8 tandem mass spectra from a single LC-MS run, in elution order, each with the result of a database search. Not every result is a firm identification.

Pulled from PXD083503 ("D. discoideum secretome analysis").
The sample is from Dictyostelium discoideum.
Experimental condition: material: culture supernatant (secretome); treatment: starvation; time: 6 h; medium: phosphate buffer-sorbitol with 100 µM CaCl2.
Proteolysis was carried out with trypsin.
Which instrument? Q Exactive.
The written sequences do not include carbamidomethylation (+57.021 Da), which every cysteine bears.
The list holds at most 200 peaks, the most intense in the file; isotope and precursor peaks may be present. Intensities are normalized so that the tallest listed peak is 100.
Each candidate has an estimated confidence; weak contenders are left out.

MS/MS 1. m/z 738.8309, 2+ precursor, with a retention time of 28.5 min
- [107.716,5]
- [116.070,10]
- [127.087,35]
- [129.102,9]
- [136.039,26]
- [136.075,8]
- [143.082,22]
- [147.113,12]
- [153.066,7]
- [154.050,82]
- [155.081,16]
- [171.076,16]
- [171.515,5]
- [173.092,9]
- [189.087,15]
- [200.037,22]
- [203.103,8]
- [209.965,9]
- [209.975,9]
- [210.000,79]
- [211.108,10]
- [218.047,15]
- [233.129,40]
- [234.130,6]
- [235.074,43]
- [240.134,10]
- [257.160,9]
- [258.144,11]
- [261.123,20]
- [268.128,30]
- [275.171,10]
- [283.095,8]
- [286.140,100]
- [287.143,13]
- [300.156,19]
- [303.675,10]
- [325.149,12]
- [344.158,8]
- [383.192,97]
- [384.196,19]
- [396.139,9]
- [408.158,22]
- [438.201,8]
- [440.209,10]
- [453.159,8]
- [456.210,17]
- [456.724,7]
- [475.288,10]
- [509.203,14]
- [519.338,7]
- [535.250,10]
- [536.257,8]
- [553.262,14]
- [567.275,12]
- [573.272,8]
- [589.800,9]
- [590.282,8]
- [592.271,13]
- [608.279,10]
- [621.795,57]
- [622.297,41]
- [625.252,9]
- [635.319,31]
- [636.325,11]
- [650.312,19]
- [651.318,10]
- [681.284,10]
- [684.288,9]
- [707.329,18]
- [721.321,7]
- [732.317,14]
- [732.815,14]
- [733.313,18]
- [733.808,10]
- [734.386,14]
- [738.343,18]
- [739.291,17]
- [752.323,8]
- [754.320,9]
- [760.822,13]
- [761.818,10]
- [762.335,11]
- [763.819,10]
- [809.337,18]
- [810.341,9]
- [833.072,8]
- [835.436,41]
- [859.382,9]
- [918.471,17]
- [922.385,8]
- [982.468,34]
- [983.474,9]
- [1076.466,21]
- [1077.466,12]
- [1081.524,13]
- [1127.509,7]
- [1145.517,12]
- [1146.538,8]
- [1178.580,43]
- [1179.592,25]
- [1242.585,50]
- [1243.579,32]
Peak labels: 129.10 (y(1)-H2O+), 136.08 (imm(Y)), 147.11 (y(1)+), 171.08 (b(2)-CH4SO+), 235.07 (b(2)+), 257.16 (y(2)-H2O+), 258.14 (y(2)-NH3+), 268.13 (b(3)-CH4SO+), 275.17 (y(2)+), 408.16 (internal M[+15.9949]PY), 475.29 (y(4)+), 509.20 (internal PYM[+15.9949]T), 573.27 (y(9)++), 589.80 (y(10)-CH4SO++), 621.80 (y(10)++), 622.30 (y(10)++ isotope), 635.32 (y(5)+), 636.33 (y(5)+ isotope), 734.39 (y(6)+), 835.44 (y(7)+), 918.47 (y(8)-CH4SO+), 982.47 (y(8)+), 983.47 (y(8)+ isotope), 1127.51 (y(9)-H2O+), 1178.58 (y(10)-CH4SO+), 1179.59 (y(10)-CH4SO+ isotope), 1242.59 (y(10)+), 1243.58 (y(10)+ isotope)
Putative peptide: SM[+15.9949]PYM[+15.9949]TVCSIQK 99%
Theoretical neutral mass: 1475.6459 Da
Precursor error: +0.9 ppm
Explained intensity: 33%
Neutral mass: 1475.647 Da
Order not fixed by the main ion series: S1-M2, S9-I10

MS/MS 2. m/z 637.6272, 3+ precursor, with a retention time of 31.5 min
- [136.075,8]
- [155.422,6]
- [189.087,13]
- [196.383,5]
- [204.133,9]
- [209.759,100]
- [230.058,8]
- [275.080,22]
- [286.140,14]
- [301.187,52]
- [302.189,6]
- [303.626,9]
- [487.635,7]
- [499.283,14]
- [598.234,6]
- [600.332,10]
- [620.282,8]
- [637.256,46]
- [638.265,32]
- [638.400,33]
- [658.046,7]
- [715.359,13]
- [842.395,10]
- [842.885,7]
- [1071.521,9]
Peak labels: 204.13 (y(2)+), 275.08 (b(2)+), 301.19 (y(3)+), 302.19 (y(3)+ isotope), 499.28 (y(5)+), 600.33 (y(6)+), 715.36 (y(7)+), 1071.52 (y(10)+)
Putative peptide: CNIWEHNEIDTPTPGK 90%
Theoretical neutral mass: 1909.8629 Da
Precursor error: -1.6 ppm
Explained intensity: 30%
Neutral mass: 1909.860 Da
Order not fixed by the main ion series: C1-N2, I3-H6, N7-I9, P12-T13, G15-K16

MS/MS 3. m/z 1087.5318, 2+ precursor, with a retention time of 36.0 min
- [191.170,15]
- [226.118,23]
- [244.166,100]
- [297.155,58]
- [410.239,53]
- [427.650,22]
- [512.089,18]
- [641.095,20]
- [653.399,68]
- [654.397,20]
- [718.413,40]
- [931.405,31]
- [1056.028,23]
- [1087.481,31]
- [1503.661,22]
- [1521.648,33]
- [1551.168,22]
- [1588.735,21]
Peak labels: 226.12 (b(2)-H2O+), 244.17 (y(2)+), 297.16 (internal PQA), 410.24 (internal IPQA), 653.40 (y(6)+), 654.40 (y(6)+ isotope), 931.41 (b(8)+), 1503.66 (b(14)-H2O+), 1521.65 (b(14)+)
Putative peptide: DKDNQCGIATM[+15.9949]ASIPQAIPK 60%
Neutral mass: 2173.049 Da

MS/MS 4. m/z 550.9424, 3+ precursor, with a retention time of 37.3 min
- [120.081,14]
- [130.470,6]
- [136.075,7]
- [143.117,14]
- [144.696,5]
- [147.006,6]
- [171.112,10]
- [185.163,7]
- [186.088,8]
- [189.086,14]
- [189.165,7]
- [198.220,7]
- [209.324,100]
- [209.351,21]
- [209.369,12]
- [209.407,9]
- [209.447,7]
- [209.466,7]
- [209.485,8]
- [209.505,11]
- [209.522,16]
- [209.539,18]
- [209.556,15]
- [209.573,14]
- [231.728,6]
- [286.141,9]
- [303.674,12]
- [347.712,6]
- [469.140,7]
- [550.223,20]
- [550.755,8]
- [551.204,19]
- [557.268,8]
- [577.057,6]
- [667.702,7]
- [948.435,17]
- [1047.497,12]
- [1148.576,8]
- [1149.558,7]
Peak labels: 120.08 (imm(F)), 136.08 (imm(Y)), 143.12 (a(2)+), 171.11 (b(2)+), 557.27 (y(5)+), 948.44 (y(8)+), 1047.50 (y(9)+), 1148.58 (y(10)+)
Putative peptide: VAGGAFTVYLDHGESK 90%
Theoretical neutral mass: 1649.8049 Da
Precursor error: +0.3 ppm
Explained intensity: 18%
Neutral mass: 1649.805 Da
Order not fixed by the main ion series: V1-A2, G3-F6, Y9-D11, H12-K16

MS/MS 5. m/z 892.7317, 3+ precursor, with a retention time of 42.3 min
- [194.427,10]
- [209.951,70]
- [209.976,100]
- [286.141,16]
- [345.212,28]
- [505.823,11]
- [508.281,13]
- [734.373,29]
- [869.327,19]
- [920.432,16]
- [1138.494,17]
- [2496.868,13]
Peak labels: 345.21 (y(3)+), 508.28 (y(4)+), 734.37 (y(6)+), 869.33 (b(7)+), 920.43 (y(8)+), 1138.49 (y(10)+)
Putative peptide: IDHDNCNPIATWTAM[+15.9949]GEPEYPTK 90%
Theoretical neutral mass: 2675.1632 Da
Precursor error: +3.8 ppm
Explained intensity: 36%
Neutral mass: 2675.173 Da
Order not fixed by the main ion series: I1-N7, P8-T13, A14-M15, G16-E17, P18-E19, P21-K23

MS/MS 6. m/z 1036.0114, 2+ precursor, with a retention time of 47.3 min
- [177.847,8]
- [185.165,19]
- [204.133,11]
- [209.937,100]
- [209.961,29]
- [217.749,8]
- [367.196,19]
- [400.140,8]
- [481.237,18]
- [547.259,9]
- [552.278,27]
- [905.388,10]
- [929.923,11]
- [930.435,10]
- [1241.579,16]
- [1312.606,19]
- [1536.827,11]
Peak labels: 185.17 (a(2)+), 204.13 (y(2)+), 367.20 (y(3)+), 481.24 (y(4)+), 552.28 (y(5)+), 929.92 (y(17)++), 1241.58 (y(11)+), 1312.61 (y(12)+)
Putative peptide: VIPSSFQATCDSLIANYGK 90%
Theoretical neutral mass: 2070.0092 Da
Precursor error: -0.5 ppm
Explained intensity: 42%
Neutral mass: 2070.008 Da
Order not fixed by the main ion series: V1-I2, P3-Q7, T9-I14, G18-K19

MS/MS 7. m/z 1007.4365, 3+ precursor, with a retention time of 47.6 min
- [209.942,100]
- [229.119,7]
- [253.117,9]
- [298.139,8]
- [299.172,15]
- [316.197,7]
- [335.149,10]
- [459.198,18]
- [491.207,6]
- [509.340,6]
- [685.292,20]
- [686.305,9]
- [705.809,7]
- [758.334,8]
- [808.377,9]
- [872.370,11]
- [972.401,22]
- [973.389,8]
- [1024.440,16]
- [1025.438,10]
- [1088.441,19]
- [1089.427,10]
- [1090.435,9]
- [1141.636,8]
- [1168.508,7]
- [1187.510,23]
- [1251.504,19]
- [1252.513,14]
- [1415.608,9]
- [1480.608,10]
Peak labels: 298.14 (y(4)++), 299.17 (b(3)+), 335.15 (y(2)+), 459.20 (b(4)+), 685.29 (b(6)+), 758.33 (y(5)+), 808.38 (y(6)-CH4SO+), 872.37 (y(6)+), 1088.44 (y(8)+), 1168.51 (y(19)++), 1187.51 (y(9)-CH4SO+), 1251.50 (y(9)+), 1252.51 (y(9)+ isotope)
Putative peptide: AVQCPEPGQDCSVIDIYSENYM[+15.9949]LCR 90%
Theoretical neutral mass: 3019.2820 Da
Precursor error: +1.9 ppm
Explained intensity: 42%
Neutral mass: 3019.288 Da
Order not fixed by the main ion series: A1-Q3, P5-E6, P7-I16, S18-E19, M22-L23, C24-R25

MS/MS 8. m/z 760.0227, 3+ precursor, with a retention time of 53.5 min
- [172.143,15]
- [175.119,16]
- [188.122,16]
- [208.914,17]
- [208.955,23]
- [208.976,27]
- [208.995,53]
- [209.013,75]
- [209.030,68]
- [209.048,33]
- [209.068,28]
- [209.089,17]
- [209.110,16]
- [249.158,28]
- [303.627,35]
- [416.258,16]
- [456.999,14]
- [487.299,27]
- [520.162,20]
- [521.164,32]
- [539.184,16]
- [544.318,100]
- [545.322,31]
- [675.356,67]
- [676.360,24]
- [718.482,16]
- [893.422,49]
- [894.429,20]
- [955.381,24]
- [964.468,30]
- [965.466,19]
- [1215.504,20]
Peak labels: 175.12 (y(1)+), 249.16 (a(2)+), 416.26 (y(4)+), 487.30 (y(5)+), 544.32 (y(6)+), 545.32 (y(6)+ isotope), 675.36 (y(7)+), 676.36 (y(7)+ isotope), 893.42 (y(9)+), 894.43 (y(9)+ isotope), 955.38 (b(8)+), 964.47 (y(10)+), 965.47 (y(10)+ isotope), 1215.50 (b(10)+)
Putative peptide: IYETFGEDPYVASMMGAAAVR 90%
Theoretical neutral mass: 2277.0446 Da
Precursor error: +0.7 ppm
Explained intensity: 48%
Neutral mass: 2277.046 Da
Order not fixed by the main ion series: I1-D8, P9-Y10, S13-M14, A18-V20